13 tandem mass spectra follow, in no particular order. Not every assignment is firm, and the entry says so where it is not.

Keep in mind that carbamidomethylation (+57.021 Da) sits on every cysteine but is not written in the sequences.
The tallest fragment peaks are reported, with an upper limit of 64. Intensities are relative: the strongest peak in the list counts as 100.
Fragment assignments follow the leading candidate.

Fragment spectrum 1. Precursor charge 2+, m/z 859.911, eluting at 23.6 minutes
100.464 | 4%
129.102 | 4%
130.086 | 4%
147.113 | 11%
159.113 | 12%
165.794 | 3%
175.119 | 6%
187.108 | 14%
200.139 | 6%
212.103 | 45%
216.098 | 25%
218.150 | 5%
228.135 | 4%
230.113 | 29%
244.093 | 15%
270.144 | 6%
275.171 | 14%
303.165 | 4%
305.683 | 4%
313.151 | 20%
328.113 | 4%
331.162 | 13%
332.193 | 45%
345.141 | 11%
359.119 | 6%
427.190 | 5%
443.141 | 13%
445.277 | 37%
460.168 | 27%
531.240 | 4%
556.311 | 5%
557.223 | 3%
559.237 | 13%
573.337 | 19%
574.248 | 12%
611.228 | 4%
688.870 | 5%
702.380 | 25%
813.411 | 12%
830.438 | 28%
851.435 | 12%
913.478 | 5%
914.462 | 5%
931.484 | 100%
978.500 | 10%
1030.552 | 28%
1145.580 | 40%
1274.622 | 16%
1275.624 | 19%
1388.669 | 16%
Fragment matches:
m/z 147.113: y1
m/z 218.150: y2
m/z 275.171: y3
m/z 332.193: y4
m/z 445.277: y5
m/z 573.337: y6
m/z 702.380: y7
m/z 830.438: y8
m/z 931.484: y9
m/z 1030.552: y10
m/z 1145.580: y11
m/z 1274.622: y12
m/z 1388.669: y13
m/z 230.113: b2
m/z 331.162: b3
m/z 574.248: b5
m/z 129.102: y1-H2O
m/z 130.086: y1-NH3
m/z 200.139: y2-H2O
m/z 556.311: y6-NH3
m/z 813.411: y8-NH3
m/z 913.478: y9-H2O
m/z 914.462: y9-NH3
m/z 212.103: b2-H2O
m/z 313.151: b3-H2O
m/z 427.190: b4-H2O
m/z 557.223: b5-NH3
m/z 303.165: a3
m/z 216.098: int TN
m/z 228.135: int LGG
m/z 244.093: int NE
m/z 345.141: int TNE
m/z 359.119: int NED
m/z 460.168: int TNED
m/z 1275.624: y12 iso1
Peptide call: [+43.0058]-SVTNEDVTQEQLGGAK
Probability: 0.85
Explained intensity: 85%

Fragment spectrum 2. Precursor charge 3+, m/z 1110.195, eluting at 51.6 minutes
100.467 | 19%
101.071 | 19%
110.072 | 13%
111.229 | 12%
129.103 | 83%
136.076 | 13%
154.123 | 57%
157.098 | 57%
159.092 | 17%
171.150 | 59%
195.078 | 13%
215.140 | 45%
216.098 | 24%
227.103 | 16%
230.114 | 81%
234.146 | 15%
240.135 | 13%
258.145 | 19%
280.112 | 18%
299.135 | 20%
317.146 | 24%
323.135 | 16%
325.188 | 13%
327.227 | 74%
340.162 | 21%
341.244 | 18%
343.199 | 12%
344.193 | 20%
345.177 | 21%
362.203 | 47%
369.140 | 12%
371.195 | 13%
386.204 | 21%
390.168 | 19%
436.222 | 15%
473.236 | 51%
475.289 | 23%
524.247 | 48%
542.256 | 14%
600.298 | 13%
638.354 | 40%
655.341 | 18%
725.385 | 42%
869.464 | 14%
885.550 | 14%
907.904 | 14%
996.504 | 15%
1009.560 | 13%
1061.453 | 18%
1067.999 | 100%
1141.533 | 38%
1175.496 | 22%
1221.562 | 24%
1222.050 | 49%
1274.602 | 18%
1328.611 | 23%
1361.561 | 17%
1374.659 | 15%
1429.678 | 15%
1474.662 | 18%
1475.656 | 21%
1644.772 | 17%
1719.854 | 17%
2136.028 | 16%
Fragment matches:
m/z 234.146: y2
m/z 362.203: y3
m/z 475.289: y4
m/z 638.354: y5
m/z 725.385: y6
m/z 996.504: y9
m/z 1274.602: y11
m/z 1644.772: y15
m/z 1067.999: y19 2+
m/z 1141.533: y20 2+
m/z 1221.562: y21 2+
m/z 1328.611: y23 2+
m/z 157.098: b1
m/z 258.145: b2
m/z 386.204: b3
m/z 473.236: b4
m/z 344.193: y3-H2O
m/z 345.177: y3-NH3
m/z 240.135: b2-H2O
m/z 542.256: b5-H2O
m/z 655.341: b6-H2O
m/z 869.464: b8-H2O
m/z 1475.656: b26-NH3 2+
m/z 129.103: a1
m/z 215.140: int LT
m/z 216.098: int QS
m/z 227.103: int PE
m/z 230.114: int TQ
m/z 299.135: int TQS-H2O
m/z 317.146: int TQS
m/z 390.168: int PEY
m/z 101.071: imm. Q
m/z 136.076: imm. Y
Peptide call: [+43.0058]-ITQSSLTICFPEYTGANKYDEAASYIQSK
Probability: 0.85
Explained intensity: 59%

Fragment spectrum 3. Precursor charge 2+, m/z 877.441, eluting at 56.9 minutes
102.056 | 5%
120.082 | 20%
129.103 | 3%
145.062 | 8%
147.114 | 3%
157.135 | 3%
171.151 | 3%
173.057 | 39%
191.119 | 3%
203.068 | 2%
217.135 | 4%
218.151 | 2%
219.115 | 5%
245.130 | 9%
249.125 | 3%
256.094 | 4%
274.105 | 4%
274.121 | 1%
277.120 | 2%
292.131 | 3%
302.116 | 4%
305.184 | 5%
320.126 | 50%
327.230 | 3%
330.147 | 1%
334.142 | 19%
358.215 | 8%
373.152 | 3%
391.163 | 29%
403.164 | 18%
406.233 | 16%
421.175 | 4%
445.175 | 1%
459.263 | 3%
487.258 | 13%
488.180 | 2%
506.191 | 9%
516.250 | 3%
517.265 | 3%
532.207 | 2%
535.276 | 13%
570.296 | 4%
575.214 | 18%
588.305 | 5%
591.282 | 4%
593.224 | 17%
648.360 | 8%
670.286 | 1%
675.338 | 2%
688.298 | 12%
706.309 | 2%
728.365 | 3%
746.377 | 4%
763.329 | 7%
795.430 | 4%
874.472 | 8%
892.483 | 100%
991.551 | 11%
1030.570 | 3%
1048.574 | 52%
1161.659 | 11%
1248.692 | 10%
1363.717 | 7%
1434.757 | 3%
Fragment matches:
m/z 147.114: y1
m/z 218.151: y2
m/z 305.184: y3
m/z 406.233: y4
m/z 535.276: y5
m/z 648.360: y6
m/z 795.430: y7
m/z 892.483: y8
m/z 991.551: y9
m/z 1048.574: y10
m/z 1161.659: y11
m/z 1248.692: y12
m/z 1363.717: y13
m/z 1434.757: y14
m/z 173.057: b1
m/z 320.126: b2
m/z 391.163: b3
m/z 506.191: b4
m/z 593.224: b5
m/z 706.309: b6
m/z 763.329: b7
m/z 129.103: y1-H2O
m/z 517.265: y5-H2O
m/z 874.472: y8-H2O
m/z 1030.570: y10-H2O
m/z 302.116: b2-H2O
m/z 373.152: b3-H2O
m/z 488.180: b4-H2O
m/z 575.214: b5-H2O
m/z 688.298: b6-H2O
m/z 145.062: a1
m/z 292.131: a2
m/z 191.119: int FA-CO
m/z 203.068: int DS
m/z 217.135: int PF-CO
m/z 219.115: int FA
m/z 245.130: int PF
m/z 256.094: int ADS-H2O
m/z 274.105: int ADS
m/z 334.142: int FAD
m/z 358.215: int PFL
m/z 421.175: int FADS
m/z 487.258: int PFLE
m/z 588.305: int PFLET
m/z 675.338: int PFLETS
m/z 102.056: imm. E
m/z 120.082: imm. F
Peptide call: [+43.0058]-EFADSLGVPFLETSAK
Probability: 0.90
Explained intensity: 91%

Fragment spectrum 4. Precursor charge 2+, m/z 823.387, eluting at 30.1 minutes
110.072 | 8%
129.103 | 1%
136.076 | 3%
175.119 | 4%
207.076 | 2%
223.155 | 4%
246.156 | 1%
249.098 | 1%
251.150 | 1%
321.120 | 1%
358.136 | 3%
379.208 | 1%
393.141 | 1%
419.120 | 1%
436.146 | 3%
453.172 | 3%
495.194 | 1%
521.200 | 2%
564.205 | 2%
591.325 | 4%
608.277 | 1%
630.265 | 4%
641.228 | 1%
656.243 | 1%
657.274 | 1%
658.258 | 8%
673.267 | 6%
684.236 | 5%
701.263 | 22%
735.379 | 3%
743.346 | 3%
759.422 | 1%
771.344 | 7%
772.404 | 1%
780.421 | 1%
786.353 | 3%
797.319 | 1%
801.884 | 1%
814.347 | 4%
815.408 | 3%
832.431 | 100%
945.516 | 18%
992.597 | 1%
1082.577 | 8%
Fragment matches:
m/z 175.119: y1
m/z 246.156: y2
m/z 591.325: y5
m/z 735.379: y7
m/z 832.431: y8
m/z 945.516: y9
m/z 1082.577: y10
m/z 207.076: b1
m/z 321.120: b2
m/z 436.146: b3
m/z 564.205: b4
m/z 701.263: b5
m/z 814.347: b6
m/z 815.408: y8-NH3
m/z 419.120: b3-NH3
m/z 684.236: b5-NH3
m/z 797.319: b6-NH3
m/z 673.267: a5
m/z 786.353: a6
m/z 223.155: int HI-CO
m/z 251.150: int HI
m/z 358.136: int NDQ
m/z 379.208: int QHI
m/z 495.194: int NDQH
m/z 110.072: imm. H
m/z 136.076: imm. Y
Peptide call: [+43.0058]-YNDQHIPGSPFTAR
Probability: 0.90
Explained intensity: 84%

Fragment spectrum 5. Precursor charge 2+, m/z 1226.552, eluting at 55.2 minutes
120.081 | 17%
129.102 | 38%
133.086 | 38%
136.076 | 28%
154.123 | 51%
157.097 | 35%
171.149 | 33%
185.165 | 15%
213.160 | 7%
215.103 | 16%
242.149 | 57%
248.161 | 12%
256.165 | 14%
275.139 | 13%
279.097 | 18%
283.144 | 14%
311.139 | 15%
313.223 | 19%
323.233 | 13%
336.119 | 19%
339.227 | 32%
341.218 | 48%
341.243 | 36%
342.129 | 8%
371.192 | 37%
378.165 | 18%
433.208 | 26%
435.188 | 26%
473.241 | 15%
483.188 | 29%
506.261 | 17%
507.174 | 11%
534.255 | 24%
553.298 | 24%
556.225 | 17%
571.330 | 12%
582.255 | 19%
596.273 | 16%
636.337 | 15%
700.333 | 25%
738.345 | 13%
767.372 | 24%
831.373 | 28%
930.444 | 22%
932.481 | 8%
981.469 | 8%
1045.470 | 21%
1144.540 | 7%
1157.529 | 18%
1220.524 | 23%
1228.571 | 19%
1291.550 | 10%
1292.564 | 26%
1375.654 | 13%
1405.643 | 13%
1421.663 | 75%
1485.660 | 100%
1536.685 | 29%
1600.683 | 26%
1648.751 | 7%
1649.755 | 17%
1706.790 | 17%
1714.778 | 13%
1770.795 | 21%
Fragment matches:
m/z 248.161: y2
m/z 553.298: y5
m/z 700.333: y6
m/z 831.373: y7
m/z 930.444: y8
m/z 1045.470: y9
m/z 1144.540: y10
m/z 1485.660: y13
m/z 1600.683: y14
m/z 1770.795: y16
m/z 157.097: b2
m/z 256.165: b3
m/z 371.192: b4
m/z 534.255: b5
m/z 738.345: b7
m/z 636.337: y6-CH4SO
m/z 767.372: y7-CH4SO
m/z 981.469: y9-CH4SO
m/z 1421.663: y13-CH4SO
m/z 1536.685: y14-CH4SO
m/z 1706.790: y16-CH4SO
m/z 129.102: a2
m/z 506.261: a5
m/z 342.129: int DPE
m/z 378.165: int VDY
m/z 433.208: int FGLD
m/z 483.188: int DYFG
m/z 556.225: int PEDVD
m/z 120.081: imm. F
m/z 136.076: imm. Y
Peptide call: GVVDYFGLDPEDVDVMM[+15.9949]GTFTK picked at isotope +1
Probability: 0.90
Explained intensity: 52%

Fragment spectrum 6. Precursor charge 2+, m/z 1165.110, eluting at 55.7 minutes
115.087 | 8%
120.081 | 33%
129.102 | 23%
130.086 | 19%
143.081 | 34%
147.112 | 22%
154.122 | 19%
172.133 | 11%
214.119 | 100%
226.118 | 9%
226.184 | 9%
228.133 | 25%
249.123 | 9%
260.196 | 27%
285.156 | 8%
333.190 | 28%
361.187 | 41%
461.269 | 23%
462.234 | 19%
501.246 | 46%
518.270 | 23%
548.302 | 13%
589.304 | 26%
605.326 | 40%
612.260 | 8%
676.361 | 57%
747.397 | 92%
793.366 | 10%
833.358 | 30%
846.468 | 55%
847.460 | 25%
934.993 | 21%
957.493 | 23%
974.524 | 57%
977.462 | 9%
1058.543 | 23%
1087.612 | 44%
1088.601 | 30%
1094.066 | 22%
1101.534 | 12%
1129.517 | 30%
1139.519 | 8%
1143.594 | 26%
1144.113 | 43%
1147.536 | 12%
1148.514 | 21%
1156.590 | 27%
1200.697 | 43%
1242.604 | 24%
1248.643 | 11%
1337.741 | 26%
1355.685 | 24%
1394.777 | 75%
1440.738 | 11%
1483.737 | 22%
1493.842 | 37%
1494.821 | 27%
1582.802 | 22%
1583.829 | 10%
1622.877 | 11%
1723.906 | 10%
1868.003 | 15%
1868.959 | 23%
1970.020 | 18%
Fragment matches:
m/z 147.112: y1
m/z 260.196: y2
m/z 461.269: y4
m/z 548.302: y5
m/z 605.326: y6
m/z 676.361: y7
m/z 747.397: y8
m/z 846.468: y9
m/z 974.524: y10
m/z 1087.612: y11
m/z 1200.697: y12
m/z 1337.741: y13
m/z 1394.777: y14
m/z 1493.842: y15
m/z 1622.877: y16
m/z 1723.906: y17
m/z 1868.003: y19
m/z 1058.543: y21 2+
m/z 1094.066: y22 2+
m/z 143.081: b1
m/z 214.119: b2
m/z 361.187: b3
m/z 462.234: b4
m/z 1129.517: b11
m/z 1242.604: b12
m/z 1355.685: b13
m/z 1483.737: b14
m/z 1582.802: b15
m/z 1868.959: b19
m/z 934.993: b19 2+
m/z 129.102: y1-H2O
m/z 130.086: y1-NH3
m/z 957.493: y10-NH3
m/z 501.246: b5-H2O
m/z 115.087: a1
m/z 333.190: a3
m/z 1101.534: a11
m/z 1156.590: precursor-NH3 2+
m/z 228.133: int QV
m/z 249.123: int FT
m/z 120.081: imm. F
Peptide call: [+43.0058]-VAFTGSTEVGHLIQVAAGSSNLK
Probability: 0.90
Explained intensity: 76%

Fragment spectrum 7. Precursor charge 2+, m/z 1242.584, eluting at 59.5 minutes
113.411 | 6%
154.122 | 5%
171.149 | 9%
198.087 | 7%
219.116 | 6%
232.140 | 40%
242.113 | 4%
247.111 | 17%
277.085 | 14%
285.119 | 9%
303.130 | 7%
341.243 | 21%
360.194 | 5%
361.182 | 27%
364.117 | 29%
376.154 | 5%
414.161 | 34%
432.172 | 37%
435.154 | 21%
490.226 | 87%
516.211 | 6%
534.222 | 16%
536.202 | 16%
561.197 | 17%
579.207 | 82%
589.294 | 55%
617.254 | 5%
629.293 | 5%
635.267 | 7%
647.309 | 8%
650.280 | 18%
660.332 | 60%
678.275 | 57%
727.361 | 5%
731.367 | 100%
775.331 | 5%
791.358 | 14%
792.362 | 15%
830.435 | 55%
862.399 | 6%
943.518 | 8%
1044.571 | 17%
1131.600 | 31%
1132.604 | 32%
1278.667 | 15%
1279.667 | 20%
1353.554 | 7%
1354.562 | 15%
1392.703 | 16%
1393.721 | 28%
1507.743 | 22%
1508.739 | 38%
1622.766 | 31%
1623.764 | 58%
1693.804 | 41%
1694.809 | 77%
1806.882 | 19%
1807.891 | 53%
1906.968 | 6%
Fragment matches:
m/z 232.140: y2
m/z 361.182: y3
m/z 490.226: y4
m/z 589.294: y5
m/z 660.332: y6
m/z 731.367: y7
m/z 830.435: y8
m/z 943.518: y9
m/z 1044.571: y10
m/z 1131.600: y11
m/z 1278.667: y12
m/z 1392.703: y13
m/z 1507.743: y14
m/z 1622.766: y15
m/z 1693.804: y16
m/z 1806.882: y17
m/z 303.130: b3
m/z 432.172: b4
m/z 579.207: b5
m/z 678.275: b6
m/z 791.358: b7
m/z 862.399: b8
m/z 1353.554: b12
m/z 198.087: b2-H2O
m/z 285.119: b3-H2O
m/z 414.161: b4-H2O
m/z 561.197: b5-H2O
m/z 727.361: b7-CH4SO
m/z 650.280: a6
m/z 219.116: int M[+15.9949]V-CO
m/z 247.111: int M[+15.9949]V
m/z 277.085: int EM[+15.9949]
m/z 360.194: int M[+15.9949]VL
m/z 364.117: int SEM[+15.9949]
m/z 376.154: int EM[+15.9949]V
m/z 435.154: int ASEM[+15.9949]
m/z 1132.604: y11 iso1
m/z 1279.667: y12 iso1
m/z 1508.739: y14 iso1
m/z 1623.764: y15 iso1
m/z 1694.809: y16 iso1
Peptide call: [+43.0058]-TASEM[+15.9949]VLADDNFSTIVAAVEEGR
Probability: 0.90
Explained intensity: 84%

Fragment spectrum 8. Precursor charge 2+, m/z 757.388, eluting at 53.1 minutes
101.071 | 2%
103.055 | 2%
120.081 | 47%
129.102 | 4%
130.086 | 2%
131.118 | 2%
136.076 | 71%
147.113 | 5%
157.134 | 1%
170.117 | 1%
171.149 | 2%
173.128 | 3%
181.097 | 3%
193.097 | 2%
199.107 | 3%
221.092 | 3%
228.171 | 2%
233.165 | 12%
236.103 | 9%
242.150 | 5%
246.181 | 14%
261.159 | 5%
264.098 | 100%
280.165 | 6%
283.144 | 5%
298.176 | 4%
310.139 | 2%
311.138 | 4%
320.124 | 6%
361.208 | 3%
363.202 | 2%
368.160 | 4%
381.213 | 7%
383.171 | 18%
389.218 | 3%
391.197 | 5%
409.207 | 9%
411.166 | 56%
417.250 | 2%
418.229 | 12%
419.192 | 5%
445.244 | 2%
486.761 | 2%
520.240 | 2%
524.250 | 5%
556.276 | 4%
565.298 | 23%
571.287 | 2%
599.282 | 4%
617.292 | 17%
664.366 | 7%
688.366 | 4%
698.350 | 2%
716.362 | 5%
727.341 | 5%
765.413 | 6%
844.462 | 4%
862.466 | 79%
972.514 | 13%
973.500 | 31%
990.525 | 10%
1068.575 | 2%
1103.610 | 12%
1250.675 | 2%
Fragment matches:
m/z 147.113: y1
m/z 246.181: y2
m/z 361.208: y3
m/z 418.229: y4
m/z 565.298: y5
m/z 664.366: y6
m/z 765.413: y7
m/z 862.466: y8
m/z 990.525: y9
m/z 1103.610: y10
m/z 1250.675: y11
m/z 264.098: b2
m/z 411.166: b3
m/z 524.250: b4
m/z 129.102: y1-H2O
m/z 130.086: y1-NH3
m/z 228.171: y2-H2O
m/z 844.462: y8-H2O
m/z 972.514: y9-H2O
m/z 973.500: y9-NH3
m/z 486.761: y9-H2O 2+
m/z 236.103: a2
m/z 383.171: a3
m/z 181.097: int PT-H2O
m/z 199.107: int PT
m/z 233.165: int FI-CO
m/z 242.150: int IQ
m/z 261.159: int FI
m/z 280.165: int PTV-H2O
m/z 283.144: int YF-CO
m/z 298.176: int PTV
m/z 311.138: int YF
m/z 320.124: int FGD
m/z 389.218: int FIQ
m/z 419.192: int VFGD
m/z 445.244: int PTVF
m/z 617.292: int PTVFGD
m/z 101.071: imm. Q
m/z 120.081: imm. F
m/z 136.076: imm. Y
Peptide call: [+43.0058]-GYFIQPTVFGDVK
Probability: 0.90
Explained intensity: 89%

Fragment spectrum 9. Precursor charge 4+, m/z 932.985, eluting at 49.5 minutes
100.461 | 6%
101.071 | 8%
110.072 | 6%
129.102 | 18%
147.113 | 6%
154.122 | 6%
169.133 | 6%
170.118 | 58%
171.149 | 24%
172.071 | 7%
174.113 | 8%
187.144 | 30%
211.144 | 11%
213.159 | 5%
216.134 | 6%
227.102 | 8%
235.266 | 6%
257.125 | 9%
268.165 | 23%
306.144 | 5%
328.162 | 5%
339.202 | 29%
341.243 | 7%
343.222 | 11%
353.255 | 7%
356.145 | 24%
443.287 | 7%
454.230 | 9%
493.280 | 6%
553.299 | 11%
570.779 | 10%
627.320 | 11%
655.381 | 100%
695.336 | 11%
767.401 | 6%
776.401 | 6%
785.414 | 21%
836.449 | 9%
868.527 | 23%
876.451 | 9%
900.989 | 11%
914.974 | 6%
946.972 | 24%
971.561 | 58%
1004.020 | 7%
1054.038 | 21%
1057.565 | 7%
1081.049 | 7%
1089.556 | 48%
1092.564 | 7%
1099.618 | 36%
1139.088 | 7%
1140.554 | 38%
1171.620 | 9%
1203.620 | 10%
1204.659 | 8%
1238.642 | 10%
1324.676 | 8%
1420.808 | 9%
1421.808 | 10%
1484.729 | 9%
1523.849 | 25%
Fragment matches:
m/z 147.113: y1
m/z 493.280: y4
m/z 695.336: y6
m/z 1092.564: y10
m/z 946.972: y18 2+
m/z 1054.038: y20 2+
m/z 1089.556: y21 2+
m/z 1139.088: y22 2+
m/z 1238.642: y24 2+
m/z 172.071: b1
m/z 785.414: b7
m/z 1140.554: b10
m/z 570.779: b10 2+
m/z 627.320: b11 2+
m/z 1324.676: b12
m/z 776.401: b14 2+
m/z 129.102: y1-H2O
m/z 914.974: y18-CH4SO 2+
m/z 1081.049: y21-NH3 2+
m/z 767.401: b7-H2O
m/z 356.145: int PEE
m/z 101.071: imm. Q
Peptide call: [+43.0058]-QSKPVTTPEEIAQVATISANGDKDIGNIISDAM[+15.9949]KK
Probability: 0.40

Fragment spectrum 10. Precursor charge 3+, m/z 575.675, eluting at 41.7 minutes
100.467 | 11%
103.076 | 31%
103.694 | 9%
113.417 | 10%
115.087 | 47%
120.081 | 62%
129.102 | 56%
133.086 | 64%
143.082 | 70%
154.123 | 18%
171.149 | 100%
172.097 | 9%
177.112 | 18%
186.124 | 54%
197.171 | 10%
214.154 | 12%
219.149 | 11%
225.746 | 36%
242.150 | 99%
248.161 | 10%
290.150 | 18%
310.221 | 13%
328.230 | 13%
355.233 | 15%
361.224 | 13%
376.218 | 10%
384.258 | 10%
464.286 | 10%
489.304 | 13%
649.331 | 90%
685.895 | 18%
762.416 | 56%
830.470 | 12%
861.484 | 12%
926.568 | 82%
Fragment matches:
m/z 248.161: y2
m/z 376.218: y3
m/z 489.304: y4
m/z 926.568: y9
m/z 685.895: y14 2+
m/z 143.082: b1
m/z 242.150: b2
m/z 355.233: b3
m/z 129.102: y1-H2O
m/z 115.087: a1
m/z 214.154: a2
Peptide call: [+43.0058]-VVIMGAGKPAAVVLQTK
Probability: 0.40

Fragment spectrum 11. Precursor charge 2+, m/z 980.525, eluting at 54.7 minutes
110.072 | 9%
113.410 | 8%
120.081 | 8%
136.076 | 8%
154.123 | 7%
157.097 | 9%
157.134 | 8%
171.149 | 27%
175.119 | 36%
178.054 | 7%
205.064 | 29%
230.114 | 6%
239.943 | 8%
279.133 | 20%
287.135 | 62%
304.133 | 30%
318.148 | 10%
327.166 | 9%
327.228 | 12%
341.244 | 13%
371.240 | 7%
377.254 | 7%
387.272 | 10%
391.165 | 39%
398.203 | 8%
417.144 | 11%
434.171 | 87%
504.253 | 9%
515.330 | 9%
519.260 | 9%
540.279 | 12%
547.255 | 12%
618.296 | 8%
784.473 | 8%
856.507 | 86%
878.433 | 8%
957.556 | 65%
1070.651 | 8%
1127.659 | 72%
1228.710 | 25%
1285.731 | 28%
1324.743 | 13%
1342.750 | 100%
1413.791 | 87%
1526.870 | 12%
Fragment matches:
m/z 175.119: y1
m/z 387.272: y3
m/z 515.330: y4
m/z 856.507: y7
m/z 957.556: y8
m/z 1127.659: y10
m/z 1228.710: y11
m/z 1285.731: y12
m/z 1342.750: y13
m/z 1413.791: y14
m/z 1526.870: y15
m/z 230.114: b2
m/z 287.135: b3
m/z 434.171: b4
m/z 547.255: b5
m/z 618.296: b6
m/z 1324.743: y13-H2O
m/z 519.260: a5
m/z 157.097: int VG
m/z 205.064: int GM[+15.9949]
m/z 304.133: int VGM[+15.9949]
m/z 318.148: int GM[+15.9949]I
Peptide call: [+43.0058]-SVGM[+15.9949]IAGGTGITPMLQVIR
Probability: 0.85
Explained intensity: 76%

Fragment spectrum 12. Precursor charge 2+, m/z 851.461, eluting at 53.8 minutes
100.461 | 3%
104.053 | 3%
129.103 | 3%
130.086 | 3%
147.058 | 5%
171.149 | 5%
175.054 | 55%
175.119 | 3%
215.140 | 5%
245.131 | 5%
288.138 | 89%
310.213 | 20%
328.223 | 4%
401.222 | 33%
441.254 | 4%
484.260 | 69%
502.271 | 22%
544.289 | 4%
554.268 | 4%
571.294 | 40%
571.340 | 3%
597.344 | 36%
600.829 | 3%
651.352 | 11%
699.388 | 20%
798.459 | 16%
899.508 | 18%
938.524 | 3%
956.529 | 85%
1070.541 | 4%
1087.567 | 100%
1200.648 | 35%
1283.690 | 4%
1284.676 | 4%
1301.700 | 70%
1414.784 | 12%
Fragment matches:
m/z 175.119: y1
m/z 571.294: y5
m/z 699.388: y6
m/z 798.459: y7
m/z 899.508: y8
m/z 956.529: y9
m/z 1087.567: y10
m/z 544.289: y10 2+
m/z 1200.648: y11
m/z 600.829: y11 2+
m/z 1301.700: y12
m/z 651.352: y12 2+
m/z 1414.784: y13
m/z 175.054: b1
m/z 288.138: b2
m/z 401.222: b3
m/z 502.271: b4
m/z 554.268: y5-NH3
m/z 441.254: y8-H2O 2+
m/z 938.524: y9-H2O
m/z 1070.541: y10-NH3
m/z 1283.690: y12-H2O
m/z 1284.676: y12-NH3
m/z 484.260: b4-H2O
m/z 597.344: b5-H2O
m/z 147.058: a1
m/z 215.140: int IT
m/z 245.131: int IM
m/z 310.213: int LIT-H2O
m/z 328.223: int LIT
m/z 104.053: imm. M
Peptide call: [+43.0058]-MLITIMGTVKPNANR
Probability: 0.90
Explained intensity: 98%

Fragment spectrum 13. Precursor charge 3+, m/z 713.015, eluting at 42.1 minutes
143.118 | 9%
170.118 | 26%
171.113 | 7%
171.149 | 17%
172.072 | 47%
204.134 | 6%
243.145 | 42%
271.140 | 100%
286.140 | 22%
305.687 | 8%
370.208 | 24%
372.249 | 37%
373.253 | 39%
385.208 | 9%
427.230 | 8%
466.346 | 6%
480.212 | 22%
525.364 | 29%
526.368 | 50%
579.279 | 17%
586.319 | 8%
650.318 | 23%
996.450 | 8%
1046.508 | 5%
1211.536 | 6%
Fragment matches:
m/z 204.134: y2
m/z 480.212: y4
m/z 579.279: y5
m/z 650.318: y6
m/z 996.450: y9
m/z 1211.536: y11
m/z 172.072: b2
m/z 271.140: b3
m/z 370.208: b4
m/z 427.230: b5
m/z 586.319: y6-CH4SO
m/z 243.145: a3
m/z 143.118: int AV-CO
m/z 171.113: int AV
m/z 286.140: int GID
m/z 385.208: int VGID
Peptide call: [+43.0058]-GAVVGIDLGTTNSCVAVM[+15.9949]EGK
Probability: 0.90
Explained intensity: 62%

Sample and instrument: The sample was sourced from Mus musculus. A biotinylated, photoreactive chemoproteomics probe mimicking the osteogenic oxysterol 20(S)-hydroxycholesterol was used to map its protein interactors in membranes of living mouse fibroblasts. Probe pulldowns with competition by 20(S)-hydroxycholesterol and related sterols were quantified by TMT multiplexing or label-free analysis. The sample: strain: NIH3T3; material: cell lysate; extract: biotinylated 20(S)-hydroxycholesterol probe pulldown. Digest: trypsin. Fragmented using HCD.